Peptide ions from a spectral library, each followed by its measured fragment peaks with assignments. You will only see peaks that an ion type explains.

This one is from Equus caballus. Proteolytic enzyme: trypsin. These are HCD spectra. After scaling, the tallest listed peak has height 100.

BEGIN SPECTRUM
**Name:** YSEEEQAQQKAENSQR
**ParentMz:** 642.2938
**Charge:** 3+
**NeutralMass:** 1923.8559
No., mz, relative abundance, assignment
1, 175.119, 100, y1
2, 223.108, 62, a2
3, 233.092, 19, b2-H2O
4, 504.255, 28, y4
5, 633.292, 25, y5
6, 635.806, 28, y11-NH3 2+
7, 704.334, 94, y6
8, 832.426, 33, y7
9, 960.487, 33, y8
10, 1088.539, 29, y9
11, 1159.585, 37, y10
END SPECTRUM
Estimated probability: 99%

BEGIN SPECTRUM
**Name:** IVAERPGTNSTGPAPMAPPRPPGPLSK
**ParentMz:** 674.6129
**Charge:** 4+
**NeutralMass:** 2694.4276
No., mz, relative abundance, assignment
1, 141.102, 13, internal-PA-CO
2, 147.113, 9, y1
3, 155.082, 15, internal-PG
4, 169.098, 9, internal-PA
5, 185.165, 93, a2
6, 201.106, 19, internal-PM-CO
7, 201.123, 3, internal-LS
8, 213.160, 32, b2
9, 226.119, 10, internal-GPA
10, 229.100, 28, internal-PM
11, 234.145, 13, y2
12, 300.137, 24, internal-APM
13, 357.189, 8, internal-AER
14, 397.194, 5, internal-PAPM
15, 448.920, 6, y13 3+
16, 468.227, 8, internal-PAPMA
17, 523.312, 36, y10 2+
18, 558.829, 12, y11 2+
19, 569.345, 6, b5
20, 624.352, 3, y12 2+
21, 650.348, 7, internal-PMAPPR
22, 672.878, 37, y13 2+
23, 695.412, 13, y7
24, 828.438, 8, y25 3+
25, 938.511, 5, b9
26, 948.565, 20, y9
27, 1045.616, 100, y10
28, 1116.652, 31, y11
29, 1126.584, 6, b11
30, 1155.613, 3, a12
31, 1183.608, 10, b12
32, 1247.694, 12, y12
33, 1344.749, 37, y13
END SPECTRUM
Estimated probability: 99%

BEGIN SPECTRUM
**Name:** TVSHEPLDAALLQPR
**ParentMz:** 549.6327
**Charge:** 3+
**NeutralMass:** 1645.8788
No., mz, relative abundance, assignment
1, 157.133, 10, internal-AL-CO
2, 158.092, 15, y1-NH3
3, 159.077, 12, internal-DA-CO
4, 173.129, 83, a2
5, 175.119, 77, y1
6, 185.129, 8, internal-AL
7, 187.072, 13, internal-DA
8, 201.124, 16, b2
9, 225.099, 30, internal-SH
10, 226.120, 9, internal-QP
11, 242.151, 10, internal-LQ
12, 255.144, 49, y2-NH3
13, 272.172, 49, y2
14, 354.141, 40, internal-SHE
15, 400.229, 35, y3
16, 513.316, 100, y4
17, 536.242, 9, b5-H2O
18, 554.257, 48, b5
19, 626.398, 74, y5
20, 697.432, 36, y6
21, 768.472, 10, y7
22, 879.426, 15, b8
23, 950.449, 12, b9
END SPECTRUM
Estimated probability: 99%

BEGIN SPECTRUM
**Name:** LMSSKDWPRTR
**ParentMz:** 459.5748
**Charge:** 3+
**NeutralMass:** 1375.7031
No., mz, relative abundance, assignment
1, 157.108, 4, y1-H2O
2, 158.093, 16, y1-NH3
3, 159.092, 7, imm(W)
4, 175.119, 83, y1
5, 216.135, 14, internal-SK
6, 217.137, 34, a2
7, 276.166, 6, y2
8, 358.203, 100, y5 2+
9, 415.714, 5, y6 2+
10, 418.193, 11, internal-SSKD
11, 512.293, 24, y4-NH3
12, 523.281, 23, y8 2+
13, 529.322, 11, y4
14, 566.797, 51, y9 2+
15, 632.323, 24, y10 2+
16, 698.374, 23, y5-NH3
17, 715.400, 20, y5
18, 813.399, 11, y6-NH3
END SPECTRUM
Estimated probability: 99%

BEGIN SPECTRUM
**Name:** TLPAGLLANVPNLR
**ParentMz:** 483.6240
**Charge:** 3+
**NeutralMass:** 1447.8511
No., mz, relative abundance, assignment
1, 141.102, 14, internal-PA-CO
2, 157.133, 2, internal-LA-CO
3, 158.092, 4, y1-NH3
4, 169.097, 15, internal-PA
5, 175.119, 22, y1
6, 184.108, 2, internal-PN-CO
7, 185.128, 2, internal-LA
8, 186.087, 6, internal-AN
9, 187.144, 68, a2
10, 197.127, 2, b2-H2O
11, 200.139, 4, internal-NL-CO
12, 212.103, 17, internal-PN
13, 215.139, 7, b2
14, 226.118, 34, internal-PAG
15, 228.135, 3, internal-NL
16, 242.150, 3, internal-AGL
17, 250.152, 8, y4 2+
18, 271.176, 4, y2-NH3
19, 284.196, 3, a3
20, 288.202, 4, y2
21, 299.171, 3, internal-LAN
22, 325.186, 7, internal-PNL
23, 339.202, 26, internal-LPAG
24, 355.235, 2, internal-AGLL
25, 385.218, 6, y3-NH3
26, 402.245, 11, y3
27, 422.240, 6, b5-H2O
28, 440.251, 2, b5
29, 452.287, 12, internal-PAGLL
30, 481.286, 2, y4-H2O
31, 499.298, 100, y4
32, 523.324, 9, internal-PAGLLA
33, 535.324, 5, b6-H2O
34, 553.334, 3, b6
35, 598.366, 9, y5
36, 695.381, 3, y6-NH3
37, 712.409, 14, y6
38, 766.423, 3, y7-NH3
39, 783.446, 18, y7
40, 879.505, 2, y8-NH3
41, 896.530, 10, y8
END SPECTRUM
Estimated probability: 99%